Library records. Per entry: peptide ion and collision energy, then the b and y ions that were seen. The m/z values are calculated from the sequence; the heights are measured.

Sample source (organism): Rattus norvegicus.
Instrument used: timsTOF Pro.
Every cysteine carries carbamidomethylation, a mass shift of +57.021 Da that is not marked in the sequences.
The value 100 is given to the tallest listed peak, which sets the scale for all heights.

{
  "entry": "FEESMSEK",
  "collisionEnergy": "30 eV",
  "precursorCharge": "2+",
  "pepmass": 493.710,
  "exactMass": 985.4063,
  "mzs": [276.16, 277.12, 363.19, 494.23, 581.26, 710.30, 839.35],
  "intensities": [50, 37, 40, 46, 33, 100, 62],
  "annotation": ["y2", "b2", "y3", "y4", "y5", "y6", "y7"]
}

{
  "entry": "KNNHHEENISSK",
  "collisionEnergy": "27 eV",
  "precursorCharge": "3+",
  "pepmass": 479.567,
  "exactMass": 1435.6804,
  "mzs": [234.14, 357.19, 380.68, 434.26, 445.20, 472.23, 494.25, 502.22, 540.76, 548.30, 558.76, 597.78, 602.28, 631.31, 645.79, 654.80, 677.35, 760.35, 806.39, 889.39, 943.45, 1003.43],
  "intensities": [43, 40, 30, 26, 65, 51, 33, 100, 43, 34, 25, 44, 47, 24, 41, 58, 24, 34, 68, 41, 11, 19],
  "annotation": ["y2", "b3", "b6++", "y4", "b7++", "y8++", "b4", "b8++", "y9++", "y5", "b9++", "y10++", "b10++", "b5", "b11++", "y11++", "y6", "b6", "y7", "b7", "y8", "b8"]
}

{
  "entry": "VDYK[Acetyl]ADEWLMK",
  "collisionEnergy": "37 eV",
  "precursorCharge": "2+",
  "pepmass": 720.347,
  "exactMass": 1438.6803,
  "mzs": [215.10, 278.15, 378.17, 391.24, 548.27, 577.32, 619.31, 706.36, 821.39, 863.38, 892.42, 1049.46, 1062.53, 1162.54, 1225.59, 1340.62],
  "intensities": [35, 23, 29, 22, 28, 20, 22, 34, 59, 18, 100, 18, 51, 13, 20, 19],
  "annotation": ["b2", "y2", "b3", "y3", "b4", "y4", "b5", "y5", "y6", "b7", "y7", "b8", "y8", "b9", "y9", "y10"]
}

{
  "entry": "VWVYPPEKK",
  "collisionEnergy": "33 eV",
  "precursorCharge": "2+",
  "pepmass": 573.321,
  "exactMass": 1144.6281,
  "mzs": [286.15, 385.22, 501.30, 598.36, 761.42, 860.49, 1046.57],
  "intensities": [81, 37, 91, 100, 94, 88, 24],
  "annotation": ["b2", "b3", "y4", "y5", "y6", "y7", "y8"]
}

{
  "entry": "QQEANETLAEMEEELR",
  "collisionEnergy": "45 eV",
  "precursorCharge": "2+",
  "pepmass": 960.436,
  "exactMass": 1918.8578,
  "mzs": [288.20, 457.20, 546.29, 675.33, 700.29, 801.34, 806.37, 914.42, 935.41, 1006.45, 1119.54, 1220.58, 1349.63, 1463.67],
  "intensities": [38, 31, 47, 82, 100, 47, 49, 55, 67, 80, 51, 86, 66, 59],
  "annotation": ["y2", "b4", "y4", "y5", "b6", "b7", "y6", "b8", "y7", "y8", "y9", "y10", "y11", "y12"]
}

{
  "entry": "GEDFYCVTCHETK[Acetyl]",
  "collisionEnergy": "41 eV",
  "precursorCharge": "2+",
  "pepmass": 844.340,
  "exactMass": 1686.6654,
  "mzs": [290.17, 302.10, 419.21, 449.17, 556.27, 612.23, 716.30, 772.26, 817.35, 871.33, 916.42, 972.38, 1076.45, 1132.41, 1239.51, 1269.47, 1499.56],
  "intensities": [29, 100, 33, 33, 55, 76, 53, 37, 53, 33, 32, 26, 47, 19, 37, 14, 13],
  "annotation": ["y2", "b3", "y3", "b4", "y4", "b5", "y5", "b6", "y6", "b7", "y7", "b8", "y8", "b9", "y9", "b10", "b12"]
}

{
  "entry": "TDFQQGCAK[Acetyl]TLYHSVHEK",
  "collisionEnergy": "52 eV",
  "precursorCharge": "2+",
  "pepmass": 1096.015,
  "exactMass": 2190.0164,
  "mzs": [217.08, 364.15, 413.21, 492.21, 512.28, 599.31, 620.27, 677.29, 736.37, 837.32, 899.44, 908.36, 1012.52, 1078.46, 1113.57, 1179.51, 1283.67, 1292.59, 1354.71, 1455.66, 1514.74, 1571.76, 1592.72, 1699.82],
  "intensities": [18, 23, 100, 37, 43, 47, 49, 9, 64, 13, 63, 19, 22, 27, 55, 7, 10, 12, 13, 2, 10, 6, 10, 4],
  "annotation": ["b2", "b3", "y3", "b4", "y4", "y5", "b5", "b6", "y6", "b7", "y7", "b8", "y8", "b9", "y9", "b10", "y10", "b11", "y11", "b12", "y12", "y13", "b13", "y14"]
}

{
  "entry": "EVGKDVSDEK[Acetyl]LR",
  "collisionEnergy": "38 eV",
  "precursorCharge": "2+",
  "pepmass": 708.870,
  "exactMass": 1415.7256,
  "mzs": [229.12, 288.20, 458.31, 529.26, 587.35, 628.33, 702.38, 715.36, 789.41, 830.39, 888.48, 959.43, 1003.51, 1129.54, 1131.60, 1188.62],
  "intensities": [35, 33, 22, 22, 34, 49, 25, 31, 100, 23, 37, 45, 69, 20, 30, 14],
  "annotation": ["b2", "y2", "y3", "b5", "y4", "b6", "y5", "b7", "y6", "b8", "y7", "b9", "y8", "b10", "y9", "y10"]
}

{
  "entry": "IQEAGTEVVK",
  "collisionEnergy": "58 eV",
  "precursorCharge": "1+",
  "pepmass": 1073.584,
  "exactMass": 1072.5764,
  "mzs": [371.19, 442.23, 474.29, 499.25, 575.34, 600.30, 632.36, 703.40, 729.34, 828.41, 832.44, 927.48, 960.50],
  "intensities": [91, 49, 39, 99, 27, 68, 61, 78, 100, 15, 54, 87, 80],
  "annotation": ["b3", "b4", "y4", "b5", "y5", "b6", "y6", "y7", "b7", "b8", "y8", "b9", "y9"]
}

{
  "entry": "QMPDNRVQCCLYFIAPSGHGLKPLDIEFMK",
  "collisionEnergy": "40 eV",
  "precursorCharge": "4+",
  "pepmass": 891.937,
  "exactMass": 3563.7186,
  "mzs": [260.11, 425.22, 554.26, 565.25, 645.26, 667.35, 701.80, 783.34, 786.42, 834.94, 856.87, 870.46, 913.41, 927.00, 1000.54, 1082.07, 1129.49, 1138.61, 1412.21],
  "intensities": [39, 45, 40, 69, 25, 25, 48, 40, 12, 35, 14, 27, 100, 74, 29, 33, 39, 45, 35],
  "annotation": ["b2", "y3", "y4", "b9++", "b10++", "y5", "b11++", "b12++", "y14++", "y15++", "b13++", "y16++", "b14++", "y17++", "y18++", "y19++", "b9", "y20++", "y24++"]
}

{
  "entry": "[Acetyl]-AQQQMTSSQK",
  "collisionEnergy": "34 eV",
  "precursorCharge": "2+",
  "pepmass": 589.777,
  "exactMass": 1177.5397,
  "mzs": [370.17, 449.24, 498.23, 550.28, 681.32, 809.38, 937.44],
  "intensities": [78, 100, 81, 74, 52, 90, 54],
  "annotation": ["b3", "y4", "b4", "y5", "y6", "y7", "y8"]
}

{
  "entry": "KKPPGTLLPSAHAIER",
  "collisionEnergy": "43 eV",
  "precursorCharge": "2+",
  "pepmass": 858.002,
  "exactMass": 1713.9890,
  "mzs": [625.34, 835.54, 880.46, 993.55, 1361.75],
  "intensities": [81, 44, 100, 15, 59],
  "annotation": ["y5", "b8", "y8", "y9", "y13"]
}